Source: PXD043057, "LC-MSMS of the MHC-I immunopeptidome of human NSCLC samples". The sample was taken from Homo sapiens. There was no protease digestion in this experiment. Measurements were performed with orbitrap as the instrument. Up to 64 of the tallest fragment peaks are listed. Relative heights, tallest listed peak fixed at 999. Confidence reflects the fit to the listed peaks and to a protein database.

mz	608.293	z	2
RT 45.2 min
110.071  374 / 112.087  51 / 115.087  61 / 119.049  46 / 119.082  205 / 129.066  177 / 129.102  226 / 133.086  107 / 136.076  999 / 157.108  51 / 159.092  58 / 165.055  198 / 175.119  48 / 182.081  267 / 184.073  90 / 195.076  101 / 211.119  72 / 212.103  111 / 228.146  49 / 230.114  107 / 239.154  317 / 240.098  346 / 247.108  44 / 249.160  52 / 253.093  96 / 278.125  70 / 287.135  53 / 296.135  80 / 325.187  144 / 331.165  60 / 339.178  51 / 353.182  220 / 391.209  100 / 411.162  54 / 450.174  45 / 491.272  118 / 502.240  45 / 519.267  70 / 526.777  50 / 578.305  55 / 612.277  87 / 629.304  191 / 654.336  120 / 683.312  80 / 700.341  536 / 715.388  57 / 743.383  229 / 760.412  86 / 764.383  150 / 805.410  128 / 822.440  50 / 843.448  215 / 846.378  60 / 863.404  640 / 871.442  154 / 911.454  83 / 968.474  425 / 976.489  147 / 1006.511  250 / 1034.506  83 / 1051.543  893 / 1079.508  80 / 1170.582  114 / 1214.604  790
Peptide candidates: {"(-17.03)-QQIYARQYY": "99%"}
Mods: cyclisation to pyroglutamate on the N-terminus
Molecular formula: C57H78N14O16
Calculated monoisotopic mass: 1214.5720 Da
Explained intensity: 45%
Bonds covered: 7 of 8
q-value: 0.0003
Source protein: Homocysteine-responsive endoplasmic reticulum-resident ubiquitin-like domain member 1 protein (HERPUD1, Q15011)
Fragment ions:
112.09	immonium R-NH3
136.08	immonium Y
182.08	y1
212.10	a2
240.10	b2
325.19	a3
353.18	b3
391.21	internal YAR
519.27	internal YARQ
612.28	y4-NH3
629.30	y4
683.31	y5-NH3
700.34	y5
715.39	a6
743.38	b6
843.45	a7
846.38	y6-NH3
863.40	y6
871.44	b7
976.49	y7
1006.51	a8
1034.51	b8